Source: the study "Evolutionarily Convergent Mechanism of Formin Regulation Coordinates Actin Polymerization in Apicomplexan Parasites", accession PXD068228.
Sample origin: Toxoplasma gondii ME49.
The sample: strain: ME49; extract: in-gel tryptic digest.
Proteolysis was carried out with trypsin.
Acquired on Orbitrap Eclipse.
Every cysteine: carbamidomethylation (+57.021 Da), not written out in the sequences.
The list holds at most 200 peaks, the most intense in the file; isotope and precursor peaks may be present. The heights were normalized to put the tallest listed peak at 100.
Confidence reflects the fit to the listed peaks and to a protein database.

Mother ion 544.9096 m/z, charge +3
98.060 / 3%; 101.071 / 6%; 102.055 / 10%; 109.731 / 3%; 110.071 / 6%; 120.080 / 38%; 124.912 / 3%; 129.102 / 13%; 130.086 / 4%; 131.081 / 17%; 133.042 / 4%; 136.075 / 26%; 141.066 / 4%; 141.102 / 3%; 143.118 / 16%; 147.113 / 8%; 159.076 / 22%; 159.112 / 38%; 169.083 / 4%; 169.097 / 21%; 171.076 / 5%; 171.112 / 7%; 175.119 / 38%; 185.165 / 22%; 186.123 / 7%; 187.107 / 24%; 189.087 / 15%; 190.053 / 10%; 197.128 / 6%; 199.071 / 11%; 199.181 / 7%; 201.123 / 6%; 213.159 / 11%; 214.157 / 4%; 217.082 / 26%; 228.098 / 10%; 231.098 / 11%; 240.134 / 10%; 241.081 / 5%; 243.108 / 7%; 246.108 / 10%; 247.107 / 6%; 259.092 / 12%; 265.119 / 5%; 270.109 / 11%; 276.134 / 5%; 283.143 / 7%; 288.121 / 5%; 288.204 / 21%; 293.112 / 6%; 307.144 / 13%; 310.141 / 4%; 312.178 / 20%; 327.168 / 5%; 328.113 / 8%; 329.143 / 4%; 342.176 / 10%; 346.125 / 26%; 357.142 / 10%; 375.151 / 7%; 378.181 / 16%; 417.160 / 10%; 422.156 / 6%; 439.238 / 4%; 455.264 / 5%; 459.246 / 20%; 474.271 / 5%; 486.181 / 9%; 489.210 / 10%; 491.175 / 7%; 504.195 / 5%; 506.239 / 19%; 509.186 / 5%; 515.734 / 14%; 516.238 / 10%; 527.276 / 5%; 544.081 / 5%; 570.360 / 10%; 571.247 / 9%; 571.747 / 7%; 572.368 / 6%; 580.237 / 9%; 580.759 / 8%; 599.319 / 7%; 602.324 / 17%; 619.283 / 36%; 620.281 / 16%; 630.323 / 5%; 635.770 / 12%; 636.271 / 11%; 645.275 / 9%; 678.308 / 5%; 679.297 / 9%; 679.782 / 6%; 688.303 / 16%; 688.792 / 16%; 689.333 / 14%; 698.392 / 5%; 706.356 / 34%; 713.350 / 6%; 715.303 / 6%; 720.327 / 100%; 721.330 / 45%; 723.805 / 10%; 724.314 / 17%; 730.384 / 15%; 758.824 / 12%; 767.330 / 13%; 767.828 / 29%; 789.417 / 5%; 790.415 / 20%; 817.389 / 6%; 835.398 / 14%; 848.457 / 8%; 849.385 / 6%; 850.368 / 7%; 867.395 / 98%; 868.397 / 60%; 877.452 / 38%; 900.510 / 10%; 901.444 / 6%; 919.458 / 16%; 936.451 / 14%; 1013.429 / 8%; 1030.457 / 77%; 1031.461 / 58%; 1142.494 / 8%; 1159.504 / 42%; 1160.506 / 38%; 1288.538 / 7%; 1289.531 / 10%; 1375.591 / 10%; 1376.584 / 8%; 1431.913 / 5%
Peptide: VSASEEYFTCFHR 99%
PTMs: only the fixed ones | Elemental formula: C72H101N19O23S | Calculated mass: 1631.7038 Da | Precursor mass error: +1.9 ppm | Share of listed intensity explained: 64% | Bond coverage: 12 of 12 | Protein: Nicotinate phosphoribosyltransferase (TGME49_208530, A0A125YMB6) | Organism: Toxoplasma gondii | Order not fixed by the main ion series: none
Annotated peaks: y1 = 175.119, y2 = 312.178, y3 = 459.246, y4 = 619.283, y4++ = 310.141, y5 = 720.327, y6 = 867.395, y7 = 1030.457, y7++ = 515.734, y8 = 1159.504, y9 = 1288.538, y10 = 1375.591, y10++ = 688.303, y11++ = 723.805, y12++ = 767.330, b2 = 187.107, y6-H2O = 849.385, y6-NH3 = 850.368, y7-NH3 = 1013.429, y8-NH3 = 1142.494, y8-H2O++ = 571.247, y9-H2O++ = 635.770, y10-H2O++ = 679.297, y10-NH3++ = 679.782, y11-NH3++ = 715.303, y12-NH3++ = 758.824, b2-H2O = 169.097, b3-H2O = 240.134, b4-H2O = 327.168, a2 = 159.112, int SA-CO = 131.081, int SA-H2O = 141.066, int SA = 159.076, int SE-CO = 189.087, int SE-H2O = 199.071, int SE = 217.082, int SAS-H2O = 228.098, int EE-CO = 231.098, int EE-H2O = 241.081, int SAS = 246.108, int EE = 259.092, int EY-CO = 265.119, int ASE-H2O = 270.109, int ASE = 288.121, int EY = 293.112, int SEE-H2O = 328.113, int SEE = 346.125, int SASE = 375.151, int ASEE = 417.160, int EEY = 422.156, int SEEY = 509.186, immonium E = 102.055, immonium H = 110.071, immonium F = 120.080, immonium C(cam) = 133.042, immonium Y = 136.075, y7++ 13C = 516.238, y8-H2O++ 13C = 571.747, y9-H2O++ 13C = 636.271, y5 13C = 721.330, y6 13C = 868.397, y7 13C = 1031.461, y8 13C = 1160.506, y9 13C = 1289.531, y10 13C = 1376.584